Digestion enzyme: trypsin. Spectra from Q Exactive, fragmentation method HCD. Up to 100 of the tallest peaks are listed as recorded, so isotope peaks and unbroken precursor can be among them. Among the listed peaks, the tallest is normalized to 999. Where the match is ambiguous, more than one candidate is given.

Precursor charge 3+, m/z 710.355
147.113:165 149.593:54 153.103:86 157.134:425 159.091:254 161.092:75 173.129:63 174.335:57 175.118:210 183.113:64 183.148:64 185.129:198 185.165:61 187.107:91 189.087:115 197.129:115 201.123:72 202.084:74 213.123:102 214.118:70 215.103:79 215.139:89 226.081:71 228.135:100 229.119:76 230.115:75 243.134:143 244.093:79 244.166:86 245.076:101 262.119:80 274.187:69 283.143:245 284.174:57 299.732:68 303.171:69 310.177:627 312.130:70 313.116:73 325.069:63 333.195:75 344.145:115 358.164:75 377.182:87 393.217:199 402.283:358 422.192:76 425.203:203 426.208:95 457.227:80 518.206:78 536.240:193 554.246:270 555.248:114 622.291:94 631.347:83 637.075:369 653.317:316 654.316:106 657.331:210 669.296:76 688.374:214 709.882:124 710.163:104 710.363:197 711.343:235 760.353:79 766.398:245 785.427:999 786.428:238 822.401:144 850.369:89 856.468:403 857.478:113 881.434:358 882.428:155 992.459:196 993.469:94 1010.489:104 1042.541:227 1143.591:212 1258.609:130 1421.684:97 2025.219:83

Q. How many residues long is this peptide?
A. 20 residues in total.

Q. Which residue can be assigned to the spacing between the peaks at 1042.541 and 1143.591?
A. Measured gap 101.050 versus residue mass 101.048: a match to threonine (T).

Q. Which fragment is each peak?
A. 147.11 (y1); 157.13 (a2); 159.09 (imm W); 185.13 (b2); 214.12 (internal GGV); 262.12 (internal FGG); 377.18 (internal GGVY); 393.22 (y8++); 402.28 (y3); 631.35 (y6); 688.37 (y7); 785.43 (y8); 786.43 (y8 isotope); 856.47 (y9); 857.48 (y9 isotope); 1042.54 (y10); 1143.59 (y11); 1258.61 (y12); 1421.68 (y13)

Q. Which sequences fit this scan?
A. ALYFGGVYDTWAPGGGDVRK, 99%

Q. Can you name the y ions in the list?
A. y1, y3, y6, y7, y8, y9, y10, y11, y12 and y13.

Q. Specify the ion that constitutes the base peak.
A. The signal at m/z 785.427 corresponds to y8, namely the last 8 residues (PGGGDVRK), charge 1+.

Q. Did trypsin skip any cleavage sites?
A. missed=1; after R19.